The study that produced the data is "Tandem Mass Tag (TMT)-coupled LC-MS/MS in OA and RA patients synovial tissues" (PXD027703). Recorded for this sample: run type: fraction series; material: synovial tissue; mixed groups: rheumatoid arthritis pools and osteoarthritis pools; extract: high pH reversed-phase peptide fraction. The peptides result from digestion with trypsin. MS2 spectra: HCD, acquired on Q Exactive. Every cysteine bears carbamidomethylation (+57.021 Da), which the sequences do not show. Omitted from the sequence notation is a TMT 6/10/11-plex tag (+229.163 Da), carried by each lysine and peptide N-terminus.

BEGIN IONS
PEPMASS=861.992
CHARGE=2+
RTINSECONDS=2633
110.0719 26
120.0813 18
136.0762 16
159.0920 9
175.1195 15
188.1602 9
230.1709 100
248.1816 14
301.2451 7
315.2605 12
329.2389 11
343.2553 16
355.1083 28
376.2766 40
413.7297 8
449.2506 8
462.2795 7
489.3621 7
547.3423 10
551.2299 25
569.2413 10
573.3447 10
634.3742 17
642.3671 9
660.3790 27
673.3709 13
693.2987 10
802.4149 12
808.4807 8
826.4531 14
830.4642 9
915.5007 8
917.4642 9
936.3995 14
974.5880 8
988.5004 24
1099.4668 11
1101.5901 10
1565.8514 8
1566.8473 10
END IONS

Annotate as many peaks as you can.
230.1709  whole tag
315.2605  a(1)
343.2553  b(1)
376.2766  y(1)
489.3621  y(2)
673.3709  b(4)
802.4149  b(5)
808.4807  y(5)
915.5007  b(6)

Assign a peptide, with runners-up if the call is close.
INTDEIMTSLK (0.99)

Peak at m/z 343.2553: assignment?
The signal at m/z 343.2553 corresponds to b(1), namely the first residue (I), charge 1+.

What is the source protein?
Collagen alpha-1(III) chain (COL3A1, P02461), residues 1229 to 1239.